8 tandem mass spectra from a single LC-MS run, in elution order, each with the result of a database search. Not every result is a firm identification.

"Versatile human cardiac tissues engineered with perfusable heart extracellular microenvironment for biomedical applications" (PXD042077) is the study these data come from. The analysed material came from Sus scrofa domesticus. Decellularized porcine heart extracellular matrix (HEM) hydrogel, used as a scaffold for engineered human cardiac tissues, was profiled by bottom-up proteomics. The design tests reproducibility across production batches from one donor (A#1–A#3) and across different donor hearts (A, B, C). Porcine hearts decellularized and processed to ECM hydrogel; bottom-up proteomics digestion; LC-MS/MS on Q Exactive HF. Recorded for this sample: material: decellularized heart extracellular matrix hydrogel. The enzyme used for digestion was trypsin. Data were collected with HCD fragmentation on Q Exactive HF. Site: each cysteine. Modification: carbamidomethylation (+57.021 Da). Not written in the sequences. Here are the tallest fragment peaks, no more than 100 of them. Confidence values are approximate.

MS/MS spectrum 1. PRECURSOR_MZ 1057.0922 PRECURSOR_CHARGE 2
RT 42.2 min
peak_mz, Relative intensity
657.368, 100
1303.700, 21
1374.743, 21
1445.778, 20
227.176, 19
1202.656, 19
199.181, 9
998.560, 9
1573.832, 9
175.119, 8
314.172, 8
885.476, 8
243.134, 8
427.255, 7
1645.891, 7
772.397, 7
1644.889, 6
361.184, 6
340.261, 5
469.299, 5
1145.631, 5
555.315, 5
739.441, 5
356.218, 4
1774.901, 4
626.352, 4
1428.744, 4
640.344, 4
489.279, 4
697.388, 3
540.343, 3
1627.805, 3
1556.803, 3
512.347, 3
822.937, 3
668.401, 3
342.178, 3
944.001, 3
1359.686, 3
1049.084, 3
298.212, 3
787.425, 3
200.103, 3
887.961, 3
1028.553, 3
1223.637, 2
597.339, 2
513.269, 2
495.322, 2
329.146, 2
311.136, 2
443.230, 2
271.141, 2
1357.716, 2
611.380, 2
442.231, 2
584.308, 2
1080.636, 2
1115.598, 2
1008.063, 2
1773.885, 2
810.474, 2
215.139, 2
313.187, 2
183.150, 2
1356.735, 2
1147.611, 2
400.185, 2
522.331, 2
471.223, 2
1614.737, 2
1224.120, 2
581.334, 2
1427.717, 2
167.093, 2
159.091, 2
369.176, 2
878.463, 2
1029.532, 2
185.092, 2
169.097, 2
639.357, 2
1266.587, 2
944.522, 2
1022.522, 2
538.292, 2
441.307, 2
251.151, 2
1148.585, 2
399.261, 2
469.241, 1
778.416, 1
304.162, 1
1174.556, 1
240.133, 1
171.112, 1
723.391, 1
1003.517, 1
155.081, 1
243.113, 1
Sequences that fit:
1. LLLEAQAATGFLLDPAKGER (secure)
Interpreted peaks:
PA internal	169.097
y1	175.119
a2	199.181
AQ internal	200.103
LE-CO internal	215.139
b2	227.176
LE internal	243.134
AQA internal	271.141
y2	304.162
EAQ-H2O internal	311.136
LEA internal	314.172
EAQ internal	329.146
b3	340.261
AQAA internal	342.178
LLE internal	356.218
y3	361.184
EAQA internal	400.185
LLEA internal	427.255
a4	441.307
LEAQ internal	442.231
b4	469.299
y4	489.279
a5	512.347
b5-H2O	522.331
b5	540.343
y6-H2O	639.357
y6-NH3	640.344
y6	657.368
b6	668.401
y14 2+	723.391
b7	739.441
y7	772.397
y15-H2O 2+	778.416
y15 2+	787.425
b8	810.474
y16 2+	822.937
y17-H2O 2+	878.463
y8	885.476
y18 2+	944.001
y9	998.560
b11	1115.598
y10	1145.631
y11	1202.656
y12	1303.700
y13-H2O	1356.735
y13-NH3	1357.716
y13	1374.743
y14-NH3	1428.744
y14	1445.778
y15-NH3	1556.803
y15	1573.832
y16	1644.889
y16 M+1	1645.891

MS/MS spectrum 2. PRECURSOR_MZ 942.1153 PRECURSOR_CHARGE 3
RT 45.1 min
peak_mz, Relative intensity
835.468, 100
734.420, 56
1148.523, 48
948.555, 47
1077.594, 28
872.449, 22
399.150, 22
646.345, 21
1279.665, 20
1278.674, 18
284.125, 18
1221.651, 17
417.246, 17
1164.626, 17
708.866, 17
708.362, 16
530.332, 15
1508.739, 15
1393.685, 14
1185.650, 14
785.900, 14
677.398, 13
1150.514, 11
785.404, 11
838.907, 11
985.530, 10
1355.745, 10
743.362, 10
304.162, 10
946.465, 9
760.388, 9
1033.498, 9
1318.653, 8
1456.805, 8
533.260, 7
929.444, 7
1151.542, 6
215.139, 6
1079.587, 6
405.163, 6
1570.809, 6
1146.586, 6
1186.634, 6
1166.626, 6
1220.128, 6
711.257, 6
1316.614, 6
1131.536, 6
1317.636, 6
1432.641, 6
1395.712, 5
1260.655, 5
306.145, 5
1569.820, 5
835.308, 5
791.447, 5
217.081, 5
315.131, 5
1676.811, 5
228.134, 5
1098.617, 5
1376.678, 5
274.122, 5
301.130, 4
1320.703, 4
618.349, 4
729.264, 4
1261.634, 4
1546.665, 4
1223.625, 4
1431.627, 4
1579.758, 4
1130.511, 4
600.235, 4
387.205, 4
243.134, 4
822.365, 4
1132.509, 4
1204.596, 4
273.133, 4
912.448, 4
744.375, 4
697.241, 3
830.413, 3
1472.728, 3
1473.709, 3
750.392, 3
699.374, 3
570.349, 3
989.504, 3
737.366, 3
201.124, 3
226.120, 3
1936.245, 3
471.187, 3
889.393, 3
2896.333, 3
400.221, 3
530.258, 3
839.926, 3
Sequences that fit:
1. KMCLLNWSDPADDGGSEITGFIIER (secure)
Interpreted peaks:
IT internal	215.139
SE internal	217.081
LN internal	228.134
EI internal	243.134
NW-CO internal	273.133
CL internal	274.122
DPA internal	284.125
NW internal	301.130
y2	304.162
TGF internal	306.145
CLL internal	387.205
DPAD internal	399.150
y3-NH3	400.221
MCL internal	405.163
y3	417.246
y4	530.332
b4	533.260
a5	618.349
b5	646.345
y5	677.398
y6	734.420
b6-NH3	743.362
b6	760.388
y7	835.468
y16 2+	838.907
b7-NH3	929.444
b7	946.465
y8	948.555
b8	1033.498
y9	1077.594
b9-H2O	1130.511
b9	1148.523
y10	1164.626
y11	1221.651
y12-H2O	1260.655
y12-NH3	1261.634
y12	1278.674
b11	1316.614
y13-NH3	1376.678
y13	1393.685
b12	1431.627
b12 M+1	1432.641
y14	1508.739
b13	1546.665
y15	1579.758
y16	1676.811
Probable co-eluting peptide: ADQLTGLSLLPLSEEAAR, charge 2, m/z 942.51; its peaks: b3 315.131, y8 872.449, y9 985.530, y10 1098.617, y11 1185.650, y13 1355.745, y14 1456.805

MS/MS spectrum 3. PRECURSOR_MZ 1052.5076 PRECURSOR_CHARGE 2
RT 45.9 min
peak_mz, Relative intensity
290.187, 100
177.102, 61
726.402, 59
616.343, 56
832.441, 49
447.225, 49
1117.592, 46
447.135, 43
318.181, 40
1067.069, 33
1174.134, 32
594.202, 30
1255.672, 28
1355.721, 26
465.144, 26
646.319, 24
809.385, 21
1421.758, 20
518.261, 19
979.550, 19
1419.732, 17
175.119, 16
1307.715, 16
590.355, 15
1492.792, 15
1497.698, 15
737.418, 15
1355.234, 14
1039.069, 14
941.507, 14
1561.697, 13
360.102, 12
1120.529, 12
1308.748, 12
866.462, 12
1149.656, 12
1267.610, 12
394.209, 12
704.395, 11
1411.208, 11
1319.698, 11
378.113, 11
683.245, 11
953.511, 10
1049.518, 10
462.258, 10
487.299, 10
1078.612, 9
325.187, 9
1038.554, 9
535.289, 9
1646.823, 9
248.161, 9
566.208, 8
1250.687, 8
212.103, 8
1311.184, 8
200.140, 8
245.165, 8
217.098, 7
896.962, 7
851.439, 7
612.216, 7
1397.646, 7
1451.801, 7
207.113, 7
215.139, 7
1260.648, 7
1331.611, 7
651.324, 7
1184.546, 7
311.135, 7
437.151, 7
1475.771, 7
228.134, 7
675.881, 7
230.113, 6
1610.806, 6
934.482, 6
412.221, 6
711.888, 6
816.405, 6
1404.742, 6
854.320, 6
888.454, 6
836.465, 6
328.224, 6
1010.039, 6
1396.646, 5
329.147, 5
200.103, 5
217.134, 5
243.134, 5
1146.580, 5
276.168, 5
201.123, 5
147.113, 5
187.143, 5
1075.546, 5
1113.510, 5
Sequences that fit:
1. AGTLSITEFADM[+15.9949]LSGSAGGFR (probable)
Interpreted peaks:
y1	175.119
b3-H2O	212.103
b3	230.113
b4-H2O	325.187
b5-H2O	412.221
y7	651.324
y9	851.439
y10-CH4SO	934.482
y11	1113.510
y12	1184.546
y13-CH4SO	1267.610
y13	1331.611
y14-CH4SO	1396.646
y14-CH4SO M+1	1397.646
y15-CH4SO	1497.698
y15	1561.697

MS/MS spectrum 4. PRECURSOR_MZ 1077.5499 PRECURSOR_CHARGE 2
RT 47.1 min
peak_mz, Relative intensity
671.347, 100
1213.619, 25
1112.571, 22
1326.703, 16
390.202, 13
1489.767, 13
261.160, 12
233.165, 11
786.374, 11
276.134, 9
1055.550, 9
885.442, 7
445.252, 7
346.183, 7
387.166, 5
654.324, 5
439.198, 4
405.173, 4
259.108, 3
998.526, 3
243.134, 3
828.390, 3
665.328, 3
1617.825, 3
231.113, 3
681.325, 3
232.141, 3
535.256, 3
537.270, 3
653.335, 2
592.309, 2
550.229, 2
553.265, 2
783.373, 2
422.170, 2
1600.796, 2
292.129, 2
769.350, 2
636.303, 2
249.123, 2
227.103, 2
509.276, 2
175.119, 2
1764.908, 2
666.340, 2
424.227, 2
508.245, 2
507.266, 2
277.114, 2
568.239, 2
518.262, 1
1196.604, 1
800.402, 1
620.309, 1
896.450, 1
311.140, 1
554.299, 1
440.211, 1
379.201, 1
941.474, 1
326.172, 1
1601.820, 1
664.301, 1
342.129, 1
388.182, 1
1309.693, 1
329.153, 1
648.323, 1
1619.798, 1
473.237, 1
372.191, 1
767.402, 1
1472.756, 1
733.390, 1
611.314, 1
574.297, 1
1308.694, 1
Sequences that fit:
1. FLEFQYLTGGLVDPEVNGR (secure)
Interpreted peaks:
y1	175.119
PE internal	227.103
y2	232.141
a2	233.165
LE internal	243.134
b2	261.160
FQ internal	276.134
QY internal	292.129
PEV internal	326.172
y3-NH3	329.153
DPE internal	342.129
y3	346.183
b3-H2O	372.191
b3	390.202
FQY internal	439.198
y4	445.252
a4	509.276
LEFQ internal	518.262
b4	537.270
EFQY internal	568.239
y5	574.297
y6-H2O	653.335
y6-NH3	654.324
b5	665.328
y6	671.347
y7-NH3	769.350
y7	786.374
a6	800.402
b6	828.390
y8	885.442
b7	941.474
y9	998.526
y10	1055.550
y11	1112.571
y12	1213.619
y13-H2O	1308.694
y13-H2O M+1	1309.693
y13	1326.703
y14	1489.767
y15-NH3	1600.796
y15	1617.825

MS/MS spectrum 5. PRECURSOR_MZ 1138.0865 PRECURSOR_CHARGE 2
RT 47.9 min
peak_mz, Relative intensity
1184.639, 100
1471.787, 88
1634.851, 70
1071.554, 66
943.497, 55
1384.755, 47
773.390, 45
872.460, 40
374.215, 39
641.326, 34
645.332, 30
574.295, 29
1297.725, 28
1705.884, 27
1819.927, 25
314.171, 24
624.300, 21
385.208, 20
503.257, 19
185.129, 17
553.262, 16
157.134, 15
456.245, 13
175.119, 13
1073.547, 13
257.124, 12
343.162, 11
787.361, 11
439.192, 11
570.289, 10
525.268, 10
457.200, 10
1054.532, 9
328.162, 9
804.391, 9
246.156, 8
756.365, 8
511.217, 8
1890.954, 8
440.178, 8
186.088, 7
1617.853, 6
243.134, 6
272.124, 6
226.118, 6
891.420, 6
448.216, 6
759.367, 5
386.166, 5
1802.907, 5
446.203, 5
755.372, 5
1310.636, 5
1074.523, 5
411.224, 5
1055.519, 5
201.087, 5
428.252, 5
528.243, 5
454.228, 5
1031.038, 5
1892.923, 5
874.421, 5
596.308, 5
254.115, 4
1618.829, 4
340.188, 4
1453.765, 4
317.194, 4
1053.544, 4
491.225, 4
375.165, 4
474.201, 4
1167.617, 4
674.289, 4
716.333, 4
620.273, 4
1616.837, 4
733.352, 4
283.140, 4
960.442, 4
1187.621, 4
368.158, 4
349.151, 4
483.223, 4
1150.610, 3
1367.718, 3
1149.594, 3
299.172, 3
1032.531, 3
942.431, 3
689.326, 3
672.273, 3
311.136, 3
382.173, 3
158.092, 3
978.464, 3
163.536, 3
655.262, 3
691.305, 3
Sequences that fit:
1. AIEAANAYSSILQAVQAAEGAAR (secure)
Interpreted peaks:
a2	157.134
y1-NH3	158.092
y1	175.119
b2	185.129
AN internal	186.088
EA internal	201.087
IE internal	243.134
y2	246.156
EAA-H2O internal	254.115
AAN internal	257.124
EAA internal	272.124
QAV internal	299.172
b3	314.171
y3	317.194
AANA internal	328.162
NAY internal	349.151
y4	374.215
b4	385.208
EAAN internal	386.166
a5	428.252
b5	456.245
y5	503.257
b6-NH3	553.262
b6	570.289
y6	574.295
b7-NH3	624.300
b7	641.326
y7	645.332
y8-NH3	756.365
y8	773.390
b8-NH3	787.361
b8	804.391
y9	872.460
b9	891.420
y10	943.497
b10-H2O	960.442
y11-H2O	1053.544
y11-NH3	1054.532
y11	1071.554
y12-NH3	1167.617
y12	1184.639
y13	1297.725
y14-NH3	1367.718
y14	1384.755
y15-H2O	1453.765
y15	1471.787
y16-H2O	1616.837
y16-H2O M+1	1617.853
y16	1634.851
y17	1705.884
y18-NH3	1802.907
y18	1819.927
y19	1890.954

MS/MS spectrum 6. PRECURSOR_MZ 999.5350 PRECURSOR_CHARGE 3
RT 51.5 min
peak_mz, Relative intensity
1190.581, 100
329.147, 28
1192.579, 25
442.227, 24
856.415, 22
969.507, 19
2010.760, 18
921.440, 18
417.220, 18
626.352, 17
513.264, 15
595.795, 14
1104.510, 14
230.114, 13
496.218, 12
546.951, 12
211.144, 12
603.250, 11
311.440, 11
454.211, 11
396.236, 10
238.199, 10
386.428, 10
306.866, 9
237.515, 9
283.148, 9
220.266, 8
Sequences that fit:
1. AEQLIAPGTPIQFDIVLPATEFLDQNR (uncertain)
Interpreted peaks:
PI internal	211.144
b3	329.147
y3	417.220
b4	442.227
y10 2+	595.795
b6	626.352
y7	921.440
y10	1190.581

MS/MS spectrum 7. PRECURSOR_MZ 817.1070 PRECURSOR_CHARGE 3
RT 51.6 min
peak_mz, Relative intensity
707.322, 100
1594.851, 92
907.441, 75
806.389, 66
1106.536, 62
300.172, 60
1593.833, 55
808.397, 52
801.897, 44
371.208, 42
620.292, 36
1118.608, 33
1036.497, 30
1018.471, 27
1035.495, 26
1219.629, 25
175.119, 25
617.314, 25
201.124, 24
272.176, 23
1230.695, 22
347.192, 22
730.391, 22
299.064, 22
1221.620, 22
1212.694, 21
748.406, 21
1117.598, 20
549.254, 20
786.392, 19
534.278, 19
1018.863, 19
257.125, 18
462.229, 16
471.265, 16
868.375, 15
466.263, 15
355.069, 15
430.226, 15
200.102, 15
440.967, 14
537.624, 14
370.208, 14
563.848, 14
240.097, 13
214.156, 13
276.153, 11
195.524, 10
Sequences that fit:
1. LWAYLTIQQLLAQTVSASDAEK (secure)
Interpreted peaks:
AQ internal	200.102
TV internal	201.124
QQ internal	257.125
a2	272.176
y2	276.153
b2	300.172
y3	347.192
IQQ internal	370.208
b3	371.208
b4	534.278
y5	549.254
y6	620.292
y7	707.322
b6-H2O	730.391
b6	748.406
y15-NH3 2+	786.392
y8	806.389
y9	907.441
y10-NH3	1018.471
y10	1035.495
y10 M+1	1036.497
y11	1106.536
b9	1117.598
b10-H2O	1212.694
y12	1219.629
b10	1230.695

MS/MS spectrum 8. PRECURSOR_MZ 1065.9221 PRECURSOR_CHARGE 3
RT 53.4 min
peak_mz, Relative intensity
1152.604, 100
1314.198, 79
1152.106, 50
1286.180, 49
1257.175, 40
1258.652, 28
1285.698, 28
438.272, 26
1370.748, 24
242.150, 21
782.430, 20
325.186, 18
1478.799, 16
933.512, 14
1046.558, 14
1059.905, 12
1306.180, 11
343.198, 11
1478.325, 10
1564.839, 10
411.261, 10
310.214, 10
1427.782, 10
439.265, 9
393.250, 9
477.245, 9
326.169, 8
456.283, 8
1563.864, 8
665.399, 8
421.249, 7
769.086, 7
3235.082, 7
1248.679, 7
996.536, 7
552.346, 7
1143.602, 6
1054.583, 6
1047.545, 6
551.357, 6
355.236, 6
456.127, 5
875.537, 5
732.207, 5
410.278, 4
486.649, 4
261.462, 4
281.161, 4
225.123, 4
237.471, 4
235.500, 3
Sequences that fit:
1. QLTLLGGPIPNTGAALDFVLRDILTESAGSR (probable)
Interpreted peaks:
b2-NH3	225.123
b2	242.150
b3-H2O	325.186
b3-NH3	326.169
b3	343.198
b4-H2O	438.272
b4	456.283
y5	477.245
b5-H2O	551.357
b5-NH3	552.346
b7-H2O	665.399
y14 2+	782.430
b9-H2O	875.537
y9	933.512
y20 2+	1046.558
y22-NH3 2+	1143.602
y22 2+	1152.106
y22 2+ M+1	1152.604
y24 2+	1257.175
y25 2+	1285.698
y26 2+	1314.198
y27 2+	1370.748
y14	1563.864